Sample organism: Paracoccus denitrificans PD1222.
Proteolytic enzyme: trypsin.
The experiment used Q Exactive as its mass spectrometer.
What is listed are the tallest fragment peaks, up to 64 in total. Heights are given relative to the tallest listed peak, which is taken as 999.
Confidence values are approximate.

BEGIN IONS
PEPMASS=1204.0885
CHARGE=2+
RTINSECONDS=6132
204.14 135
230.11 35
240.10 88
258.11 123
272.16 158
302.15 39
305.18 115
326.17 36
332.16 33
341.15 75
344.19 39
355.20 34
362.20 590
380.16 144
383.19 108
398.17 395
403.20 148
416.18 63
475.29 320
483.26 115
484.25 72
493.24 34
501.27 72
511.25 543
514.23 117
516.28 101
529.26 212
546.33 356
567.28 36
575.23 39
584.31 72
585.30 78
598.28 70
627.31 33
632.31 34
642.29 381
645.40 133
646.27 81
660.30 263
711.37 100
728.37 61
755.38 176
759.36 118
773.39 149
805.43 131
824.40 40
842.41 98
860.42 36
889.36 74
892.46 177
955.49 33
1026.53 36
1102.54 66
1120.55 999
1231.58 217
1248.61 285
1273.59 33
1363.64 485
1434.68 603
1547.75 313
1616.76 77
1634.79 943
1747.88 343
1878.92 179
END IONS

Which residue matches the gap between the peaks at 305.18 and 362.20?
The separation is 57.02, consistent with glycine (G) at residue mass 57.02.

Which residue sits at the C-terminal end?
K (lysine).

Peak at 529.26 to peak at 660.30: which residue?
For a gap of 131.04, the match is methionine (M), with residue mass 131.04.

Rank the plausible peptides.
1. EQTGLMISLADQPMSC(+57.02)VALGTGK 99%

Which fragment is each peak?
1120.55 -> y11; 1634.79 -> y16; 1434.68 -> y14; 362.20 -> y4; 511.25 -> b5-H2O; 1363.64 -> y13; 398.17 -> b4-H2O; 642.29 -> b6-H2O; 546.33 -> y6; 1747.88 -> y17; 475.29 -> y5; 1547.75 -> y15; 1248.61 -> y12; 660.30 -> b6; 1231.58 -> y12-NH3; 529.26 -> b5; 1878.92 -> y18; 892.46 -> y9; 755.38 -> b7-H2O; 272.16 -> int. TGL; 773.39 -> b7; 403.20 -> int. TGLM; 204.14 -> y2; 805.43 -> y8; 258.11 -> b2; 305.18 -> y3; 842.41 -> b8-H2O; 240.10 -> b2-H2O; 646.27 -> int. PMSC(+57.02)VA; 1616.76 -> y16-H2O; 341.15 -> b3-H2O; 501.27 -> a5; 1102.54 -> y11-H2O; 416.18 -> b4; 575.23 -> int. PMSC(+57.02)V; 344.19 -> y4-H2O; 302.15 -> int. GLM; 860.42 -> b8; 1026.53 -> b10-H2O; 230.11 -> a2; 632.31 -> a6; 955.49 -> b9-H2O; 332.16 -> int. MIS

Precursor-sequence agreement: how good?
The computed m/z is 1204.0869; the error is therefore +1.3 ppm.

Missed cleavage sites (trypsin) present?
There are none.